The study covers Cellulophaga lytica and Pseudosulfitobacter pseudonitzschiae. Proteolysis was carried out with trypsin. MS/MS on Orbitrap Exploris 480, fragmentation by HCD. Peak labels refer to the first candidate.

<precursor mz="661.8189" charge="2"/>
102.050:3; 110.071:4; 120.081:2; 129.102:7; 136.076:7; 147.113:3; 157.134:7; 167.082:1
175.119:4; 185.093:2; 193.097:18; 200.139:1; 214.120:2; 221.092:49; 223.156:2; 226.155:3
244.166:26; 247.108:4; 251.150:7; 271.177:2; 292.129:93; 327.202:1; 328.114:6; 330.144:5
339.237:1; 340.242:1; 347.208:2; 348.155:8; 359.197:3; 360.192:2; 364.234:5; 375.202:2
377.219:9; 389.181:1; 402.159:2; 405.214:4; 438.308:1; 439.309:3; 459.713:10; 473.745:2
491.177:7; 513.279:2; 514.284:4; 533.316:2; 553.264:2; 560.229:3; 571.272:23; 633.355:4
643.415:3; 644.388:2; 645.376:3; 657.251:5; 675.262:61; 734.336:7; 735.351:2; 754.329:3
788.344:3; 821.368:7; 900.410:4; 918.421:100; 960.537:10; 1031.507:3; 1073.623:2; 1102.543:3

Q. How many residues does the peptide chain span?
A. A total of 12 residues.

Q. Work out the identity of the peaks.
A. 129.102 (y1-H2O), 136.076 (imm. Y), 147.113 (y1), 167.082 (internal-PS-H2O), 185.093 (internal-PS), 193.097 (a2), 221.092 (b2), 226.155 (y2-H2O), 244.166 (y2), 292.129 (b3), 328.114 (internal-PDD), 330.144 (internal-PSY-H2O), 348.155 (internal-PSY), 359.197 (y3), 377.219 (a4), 405.214 (b4), 459.713 (y8++), 491.177 (internal-YPDD), 553.264 (y5-H2O), 571.272 (y5), 675.262 (internal-PSYPDD), 734.336 (y6), 821.368 (y7), 900.410 (y8-H2O), 918.421 (y8), 1031.507 (y9), 1102.543 (y10)

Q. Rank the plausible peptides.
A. GYAIPSYPDDPK (confidence 99%)